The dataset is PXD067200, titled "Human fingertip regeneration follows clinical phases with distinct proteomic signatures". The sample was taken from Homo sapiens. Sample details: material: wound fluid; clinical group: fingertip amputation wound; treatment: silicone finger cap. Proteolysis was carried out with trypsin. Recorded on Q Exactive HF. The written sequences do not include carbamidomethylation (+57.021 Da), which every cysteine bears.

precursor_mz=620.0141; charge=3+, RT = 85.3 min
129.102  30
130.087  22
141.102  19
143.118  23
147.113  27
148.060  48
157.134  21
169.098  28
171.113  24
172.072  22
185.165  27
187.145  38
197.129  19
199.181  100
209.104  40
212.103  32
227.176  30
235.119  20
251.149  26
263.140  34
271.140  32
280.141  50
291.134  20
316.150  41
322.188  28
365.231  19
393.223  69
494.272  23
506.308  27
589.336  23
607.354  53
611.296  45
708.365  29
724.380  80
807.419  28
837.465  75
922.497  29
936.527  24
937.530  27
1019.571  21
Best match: LLSHCLLVTLAAHLPAE
Match confidence: 99%
Elemental formula: C84H140N22O23S
Monoisotopic mass: 1857.0182 Da
Matched intensity: 61%
Cleavages seen: 8 of 16
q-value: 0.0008
Protein match: Hemoglobin subunit alpha (HBA1, P69905)
Protein positions: 101-117
Organism: Homo sapiens
Termini: one end was not made by the enzyme
Peak assignments:
mz,ion
141.102,int. PA-CO
148.060,y1
169.098,int. PA
199.181,a2
209.104,int. AH
227.176,b2
251.149,int. HL
280.141,int. AAH
316.150,y3
322.188,int. AHL
393.223,int. LAAH
611.296,b5
708.365,y7
724.380,b6
807.419,y15-H2O^2+
837.465,b7
922.497,y9
936.527,b8
937.530,b8 isotope
1019.571,b9-H2O